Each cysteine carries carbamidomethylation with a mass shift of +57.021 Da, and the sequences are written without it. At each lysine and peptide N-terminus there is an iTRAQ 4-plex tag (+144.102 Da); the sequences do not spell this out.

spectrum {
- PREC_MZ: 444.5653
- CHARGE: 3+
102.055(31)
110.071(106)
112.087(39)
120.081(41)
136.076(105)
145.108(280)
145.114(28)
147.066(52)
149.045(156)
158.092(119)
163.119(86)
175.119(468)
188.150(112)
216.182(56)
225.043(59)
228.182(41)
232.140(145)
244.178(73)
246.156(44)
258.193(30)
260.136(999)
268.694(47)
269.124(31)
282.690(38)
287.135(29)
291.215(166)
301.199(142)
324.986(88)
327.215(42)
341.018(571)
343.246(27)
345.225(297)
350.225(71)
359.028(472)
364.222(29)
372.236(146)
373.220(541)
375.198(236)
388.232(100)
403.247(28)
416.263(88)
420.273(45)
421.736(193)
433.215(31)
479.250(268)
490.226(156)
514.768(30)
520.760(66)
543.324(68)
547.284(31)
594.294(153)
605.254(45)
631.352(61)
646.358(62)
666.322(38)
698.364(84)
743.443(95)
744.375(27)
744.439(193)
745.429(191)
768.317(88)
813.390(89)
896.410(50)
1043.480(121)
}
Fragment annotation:
| m/z | ion |
|---|---|
| 175.119 | y(1) +R |
| 375.198 | y(3) +AE |
| 490.226 | y(4) +D |
| 605.254 | y(5) +D |
| 768.317 | y(6) +Y |
| 520.760 | y(7)(2+) +K |
| 282.690 | b(2)(2+) +FK |
| 364.222 | b(3)(2+) +Y |
| 421.736 | b(4)(2+) +D |
| 479.250 | b(5)(2+) +D |
| 514.768 | b(6)(2+) +A |
| 158.092 | y(1)-NH3 |
| 287.135 | y(2)-NH3 |
| 666.322 | internal KYDD |
| 102.055 | immonium E |
| 112.087 | immonium R-NH3 |
| 120.081 | immonium F |
| 136.076 | immonium Y |
| 145.108 | whole tag |
Leading candidate: FKYDDAER
Conf.: almost certain
Alternatives: none
PTMs: only the fixed ones | Chemical formula: C54[13C]6H90N14[15N]2O18 | Intensity explained: 27% | Cleavages seen: 7 of 7 | Organism: Mus musculus | Neutral mass: 1330.674 Da | Residues whose order the peaks leave open: none

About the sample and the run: The sample is from Mus musculus. The sample: material: sperm; itraq mix: Cmtm4 knockout and wild type. Protein cleavage by trypsin. The instrument was Q Exactive.